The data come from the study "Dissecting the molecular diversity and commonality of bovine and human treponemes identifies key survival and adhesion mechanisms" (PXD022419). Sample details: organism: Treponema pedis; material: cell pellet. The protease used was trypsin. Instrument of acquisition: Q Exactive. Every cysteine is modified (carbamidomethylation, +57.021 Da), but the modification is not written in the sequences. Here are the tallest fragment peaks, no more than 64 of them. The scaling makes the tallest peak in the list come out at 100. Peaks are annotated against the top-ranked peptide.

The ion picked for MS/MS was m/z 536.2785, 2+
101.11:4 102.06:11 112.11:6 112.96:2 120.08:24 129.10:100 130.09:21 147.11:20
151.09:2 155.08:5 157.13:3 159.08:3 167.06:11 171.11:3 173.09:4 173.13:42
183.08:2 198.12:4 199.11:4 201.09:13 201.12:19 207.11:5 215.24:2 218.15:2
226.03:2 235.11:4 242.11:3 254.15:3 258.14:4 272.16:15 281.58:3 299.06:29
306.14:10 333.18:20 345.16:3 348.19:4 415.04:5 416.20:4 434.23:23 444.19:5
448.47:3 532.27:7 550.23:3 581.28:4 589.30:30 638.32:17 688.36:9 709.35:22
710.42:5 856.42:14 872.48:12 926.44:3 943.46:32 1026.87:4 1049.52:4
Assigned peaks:
- 147.11: y1 +K
- 333.18: y3 +GE
- 434.23: y4 +T
- 638.32: y6 +GF
- 709.35: y7 +A
- 856.42: y8 +F
- 943.46: y9 +S
- 129.10: y1-H2O
- 130.09: y1-NH3
- 258.14: y2-H2O
- 926.44: y9-NH3
- 198.12: b2-H2O
- 199.11: b2-NH3
- 101.11: a1
- 306.14: internal SFA
- 102.06: E immonium
- 120.08: F immonium
Peptide candidates:
1. KSFAGFTGEK (prob. 0.99)
PTMs: none; Calculated monoisotopic mass: 1070.5397 Da; Matched intensity: 54%; Backbone bonds with an ion: 7 of 9; Neutral mass: 1070.542 Da